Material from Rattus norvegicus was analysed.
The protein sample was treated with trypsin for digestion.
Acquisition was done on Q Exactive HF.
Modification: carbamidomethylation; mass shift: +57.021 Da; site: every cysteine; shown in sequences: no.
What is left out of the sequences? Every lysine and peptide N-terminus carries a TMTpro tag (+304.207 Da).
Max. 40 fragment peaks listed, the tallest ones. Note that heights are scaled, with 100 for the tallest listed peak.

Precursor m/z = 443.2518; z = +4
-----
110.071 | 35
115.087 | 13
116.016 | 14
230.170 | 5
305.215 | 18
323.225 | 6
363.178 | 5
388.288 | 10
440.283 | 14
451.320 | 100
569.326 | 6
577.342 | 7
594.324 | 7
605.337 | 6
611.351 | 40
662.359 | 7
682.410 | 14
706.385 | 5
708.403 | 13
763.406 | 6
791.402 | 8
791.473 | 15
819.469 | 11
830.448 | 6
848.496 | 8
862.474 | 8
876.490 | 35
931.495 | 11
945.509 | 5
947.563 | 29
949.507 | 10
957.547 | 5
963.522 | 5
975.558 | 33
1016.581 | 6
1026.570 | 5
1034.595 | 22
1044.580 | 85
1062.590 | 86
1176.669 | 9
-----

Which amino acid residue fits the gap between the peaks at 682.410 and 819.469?
They sit 137.059 apart, and that matches histidine (H) (residue mass 137.059).

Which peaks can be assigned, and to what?
451.320 (y1) | 611.351 (y2) | 708.403 (y3) | 682.410 (b3) | 819.469 (b4) | 876.490 (b5) | 975.558 (b6) | 1062.590 (b7) | 594.324 (y2-NH3) | 957.547 (b6-H2O) | 1044.580 (b7-H2O) | 791.473 (a4) | 848.496 (a5) | 947.563 (a6) | 1034.595 (a7) | 110.071 (imm H) | 305.215 (intact tag)

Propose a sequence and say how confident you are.
LTYHGVSPCK
Confidence: confident, 99%

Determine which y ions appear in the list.
y1, y2 and y3.

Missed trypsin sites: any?
Missed cleavages: none.

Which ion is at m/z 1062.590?
m/z 1062.590 is b7: the first 7 residues (LTYHGVS), charge 1+.

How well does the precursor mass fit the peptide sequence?
We calculate m/z 443.2521, so the error is -0.6 ppm.